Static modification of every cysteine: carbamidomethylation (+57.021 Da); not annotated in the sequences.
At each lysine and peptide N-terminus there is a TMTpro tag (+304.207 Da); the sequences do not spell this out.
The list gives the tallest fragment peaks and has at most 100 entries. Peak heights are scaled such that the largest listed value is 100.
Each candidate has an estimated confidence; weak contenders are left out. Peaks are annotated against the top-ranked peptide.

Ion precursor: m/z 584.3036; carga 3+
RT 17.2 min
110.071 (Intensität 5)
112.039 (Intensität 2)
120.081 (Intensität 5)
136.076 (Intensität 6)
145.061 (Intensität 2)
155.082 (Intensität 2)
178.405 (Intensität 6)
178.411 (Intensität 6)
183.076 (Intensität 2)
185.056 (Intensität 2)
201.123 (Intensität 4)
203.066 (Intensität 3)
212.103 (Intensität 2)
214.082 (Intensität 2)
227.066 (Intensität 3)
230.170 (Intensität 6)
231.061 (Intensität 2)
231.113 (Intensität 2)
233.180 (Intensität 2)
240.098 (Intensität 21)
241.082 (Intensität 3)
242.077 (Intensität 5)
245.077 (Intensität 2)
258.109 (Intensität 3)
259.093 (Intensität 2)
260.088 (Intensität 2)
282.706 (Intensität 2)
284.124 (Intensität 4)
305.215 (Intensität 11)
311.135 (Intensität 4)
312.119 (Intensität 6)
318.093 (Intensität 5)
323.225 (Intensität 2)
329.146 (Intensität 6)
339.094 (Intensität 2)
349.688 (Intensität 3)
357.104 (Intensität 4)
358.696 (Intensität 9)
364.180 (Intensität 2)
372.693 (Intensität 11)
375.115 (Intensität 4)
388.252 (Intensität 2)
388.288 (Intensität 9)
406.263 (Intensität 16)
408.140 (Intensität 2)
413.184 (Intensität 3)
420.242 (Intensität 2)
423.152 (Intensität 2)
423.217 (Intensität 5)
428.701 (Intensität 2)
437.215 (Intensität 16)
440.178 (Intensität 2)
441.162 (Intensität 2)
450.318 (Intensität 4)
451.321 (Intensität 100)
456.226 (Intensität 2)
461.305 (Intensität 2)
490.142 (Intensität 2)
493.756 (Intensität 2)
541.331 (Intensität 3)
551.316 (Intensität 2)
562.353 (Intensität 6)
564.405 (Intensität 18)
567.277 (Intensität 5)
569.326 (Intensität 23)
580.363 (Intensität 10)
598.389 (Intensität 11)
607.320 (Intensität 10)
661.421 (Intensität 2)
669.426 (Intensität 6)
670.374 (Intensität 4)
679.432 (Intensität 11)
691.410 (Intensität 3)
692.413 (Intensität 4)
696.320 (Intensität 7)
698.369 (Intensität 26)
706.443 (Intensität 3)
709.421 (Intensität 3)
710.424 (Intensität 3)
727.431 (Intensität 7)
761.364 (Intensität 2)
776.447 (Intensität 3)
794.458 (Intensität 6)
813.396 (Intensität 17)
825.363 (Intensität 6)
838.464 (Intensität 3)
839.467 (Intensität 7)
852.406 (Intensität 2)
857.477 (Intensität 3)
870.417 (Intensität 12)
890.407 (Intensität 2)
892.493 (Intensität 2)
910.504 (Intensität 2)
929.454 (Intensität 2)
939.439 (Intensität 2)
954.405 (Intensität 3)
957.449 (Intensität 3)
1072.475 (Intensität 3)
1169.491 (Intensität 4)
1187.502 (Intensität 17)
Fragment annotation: y1 (451.321), y2 (564.405), y2^2 (282.706), y3 (679.432), y4 (794.458), b1 (406.263), b2 (569.326), b3 (698.369), b4 (813.396), b5 (870.417), b6 (957.449), b7 (1072.475), b8 (1187.502), y3-H2O (661.421), y4-H2O (776.447), b2-H2O (551.316), b5-H2O (852.406), b6-H2O (939.439), b8-H2O (1169.491), a2 (541.331), a3 (670.374), a6 (929.454), int GS (145.061), int SD-H2O (185.056), int SD (203.066), int ED-H2O (227.066), int DD (231.061), int DGS-H2O (242.077), int ED (245.077), int DGS (260.088), int SDD (318.093), int DGSD (375.115), int YED (408.140), immonium Y (136.076), intact tag (305.215)
Proposed peptide: TYEDGSDDLK, 99%
Modifications: only the fixed ones
Formula: C63[13C]14H121N13[15N]4O28
Monoisotopic mass: 1749.8918 Da
Precursor error: -1.6 ppm
Protein's organism: Homo sapiens
Order not shown by the fragments: none

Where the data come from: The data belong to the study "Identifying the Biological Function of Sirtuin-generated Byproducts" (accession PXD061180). The sample was prepared from Homo sapiens. Conditions of this sample: strain: HCT116; material: cell lysate; extract: soluble fraction after 48-58 °C heat gradient; multiplexed treatments: water control, O-acetyl-ADP-ribose, ADP-ribose, nicotinamide, NAD, AMP (1 mM each). Digestion protease: trypsin. Measured on Orbitrap Fusion Lumos (HCD).